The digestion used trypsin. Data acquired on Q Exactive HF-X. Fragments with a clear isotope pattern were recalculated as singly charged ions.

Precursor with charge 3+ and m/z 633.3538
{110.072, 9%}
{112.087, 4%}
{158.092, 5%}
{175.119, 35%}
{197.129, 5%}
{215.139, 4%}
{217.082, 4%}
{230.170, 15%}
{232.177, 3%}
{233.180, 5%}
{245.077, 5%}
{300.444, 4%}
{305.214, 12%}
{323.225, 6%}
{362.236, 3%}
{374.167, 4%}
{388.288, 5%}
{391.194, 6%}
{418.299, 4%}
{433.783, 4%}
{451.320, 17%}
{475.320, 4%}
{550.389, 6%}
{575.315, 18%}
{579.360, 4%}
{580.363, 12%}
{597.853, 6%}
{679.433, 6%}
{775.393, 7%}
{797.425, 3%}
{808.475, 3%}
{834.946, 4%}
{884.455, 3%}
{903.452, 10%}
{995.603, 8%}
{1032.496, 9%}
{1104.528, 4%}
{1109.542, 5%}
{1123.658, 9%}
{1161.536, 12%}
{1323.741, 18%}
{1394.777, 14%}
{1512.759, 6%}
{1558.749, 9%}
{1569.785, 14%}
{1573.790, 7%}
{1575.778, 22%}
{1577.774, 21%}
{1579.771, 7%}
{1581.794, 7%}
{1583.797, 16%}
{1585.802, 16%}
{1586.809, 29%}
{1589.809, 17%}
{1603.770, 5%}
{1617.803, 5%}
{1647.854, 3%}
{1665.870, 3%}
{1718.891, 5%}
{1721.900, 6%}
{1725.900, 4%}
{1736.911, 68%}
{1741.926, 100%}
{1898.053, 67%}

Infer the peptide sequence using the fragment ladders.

Precursor m/z 633.3538, charge 3+, neutral mass 1897.040 Da.

y ions, from the C-terminus, starting at water plus a proton (19.018):
y1 175.119: +156.101 = R
y3 391.194: +216.075 = perhaps D + T, or E + S (order unknown)
y5 575.315: +184.121 = perhaps A + L/I (order unknown)
y7 775.393: +200.078 = perhaps A + E (order unknown)
y8 903.452: +128.059 = Q
y9 1032.496: +129.044 = E
y10 1161.536: +129.040 = E
Intact peptide (MH+) less the final y ion: 736.51 = K(+304.21) with the terminal +304.21

In the b series, reading runs from the N-terminus and begins at a proton (1.007):
b 995.603: +994.596 = a gap, not read here
b 1123.658: +128.055 = Q
b 1323.741: +200.083 = perhaps A + E (order unknown)
b 1394.777: +71.036 = A

Joining the ladders at b 1394.777 and y 391.194: 113.08 = L/I

From these steps alone: [+304.2071]-K[+304.2071]EEQ<gap 200.083>AL<gap 216.075>R. Mass does not tell L from I, so L stands for either.

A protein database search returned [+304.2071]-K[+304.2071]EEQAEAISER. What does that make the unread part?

200.083 Da is AE, whose residues add up to 200.080.
216.075 Da is SE, whose residues add up to 216.075.
Total: 1897.040 Da calculated, 1897.040 Da from the precursor.

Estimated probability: 99%
Fragment assignments: 175.119 [y1], 391.194 [y3], 575.315 [y5], 775.393 [y7], 903.452 [y8], 1032.496 [y9], 1161.536 [y10], 433.783 [b2++], 995.603 [b3], 1123.658 [b4], 597.853 [b5++], 1323.741 [b6], 1394.777 [b7], 158.092 [y1-NH3], 374.167 [y3-NH3], 1898.053 [precursor], 112.087 [imm. R-NH3], 305.214 [intact tag]